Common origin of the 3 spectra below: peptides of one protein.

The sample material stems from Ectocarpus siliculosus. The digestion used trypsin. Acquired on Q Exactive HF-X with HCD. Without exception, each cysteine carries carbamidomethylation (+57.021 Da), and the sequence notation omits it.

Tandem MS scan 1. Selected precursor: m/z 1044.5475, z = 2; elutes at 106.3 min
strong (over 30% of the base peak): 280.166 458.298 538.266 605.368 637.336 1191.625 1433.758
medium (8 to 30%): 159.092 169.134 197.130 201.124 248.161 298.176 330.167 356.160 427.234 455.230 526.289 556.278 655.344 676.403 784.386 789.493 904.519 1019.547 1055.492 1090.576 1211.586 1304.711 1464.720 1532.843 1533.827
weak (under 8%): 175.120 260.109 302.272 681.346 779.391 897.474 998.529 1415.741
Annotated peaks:
248.161 → y2 +TK
458.298 → y4 +PL
605.368 → y5 +F
676.403 → y6 +A
789.493 → y7 +L
904.519 → y8 +D
1019.547 → y9 +D
1090.576 → y10 +A
1191.625 → y11 +T
1304.711 → y12 +L
1433.758 → y13 +E
1532.843 → y14 +V
356.160 → b3 +[Gln->pyro-Glu]-QFP
455.230 → b4 +V
556.278 → b5 +T
655.344 → b6 +V
784.386 → b7 +E
897.474 → b8 +L
998.529 → b9 +T
1415.741 → y13-H2O
538.266 → b5-H2O
637.336 → b6-H2O
427.234 → a4
169.134 → PV-CO internal
197.130 → PV internal
201.124 → VT internal
280.166 → PVT-H2O internal
298.176 → PVT internal
330.167 → TVE internal
526.289 → PVTVE internal
ID: [Gln->pyro-Glu]-QFPVTVELTADDLAFPLTK [very high, 99%]

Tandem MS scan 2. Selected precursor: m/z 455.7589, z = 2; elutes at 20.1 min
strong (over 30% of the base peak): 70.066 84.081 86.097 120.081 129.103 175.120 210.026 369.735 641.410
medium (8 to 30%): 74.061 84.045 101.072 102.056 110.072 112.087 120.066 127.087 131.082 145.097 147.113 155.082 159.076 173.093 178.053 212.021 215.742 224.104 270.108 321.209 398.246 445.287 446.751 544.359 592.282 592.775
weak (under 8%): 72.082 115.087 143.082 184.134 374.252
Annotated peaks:
175.120 → y1 +R
374.252 → y3 +AK
445.287 → y4 +A
544.359 → y5 +V
641.410 → y6 +P
321.209 → y6 2+
369.735 → y7 2+ +P
398.246 → y8 2+ +G
270.108 → b3 +DGP
446.751 → precursor-H2O 2+
115.087 → AA-CO internal
127.087 → GP-CO internal
143.082 → AA internal
155.082 → GP internal
70.066 → imm. P
72.082 → imm. V
84.081 → imm. K-NH3
112.087 → imm. R-NH3
ID: DGPPVAAKR [very high, 99%]

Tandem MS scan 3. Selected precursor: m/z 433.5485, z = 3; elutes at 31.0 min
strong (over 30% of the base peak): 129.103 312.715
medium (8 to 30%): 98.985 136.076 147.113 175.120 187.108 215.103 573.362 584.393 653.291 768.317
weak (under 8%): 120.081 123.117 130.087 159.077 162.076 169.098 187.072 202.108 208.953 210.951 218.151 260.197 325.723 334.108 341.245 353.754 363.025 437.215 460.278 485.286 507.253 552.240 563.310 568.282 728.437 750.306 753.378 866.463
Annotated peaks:
147.113 → y1 +K
218.151 → y2 +A
753.378 → y6
866.463 → y7 +L
507.253 → y8 2+ +M[Oxidation]
215.103 → b2 +VD
129.103 → y1-H2O
130.087 → y1-NH3
187.108 → a2
136.076 → imm. Y
ID: VDAM[Oxidation]LDYKEAK [very high, 99%]

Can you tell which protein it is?
Uncharacterized protein (Esi_0038_0115, D8LM09).

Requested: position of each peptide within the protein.
DGPPVAAKR (172-180), QFPVTVELTADDLAFPLTK (187-205), VDAMLDYKEAK (287-297).

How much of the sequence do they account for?
39 of 309 amino acid residues (13%).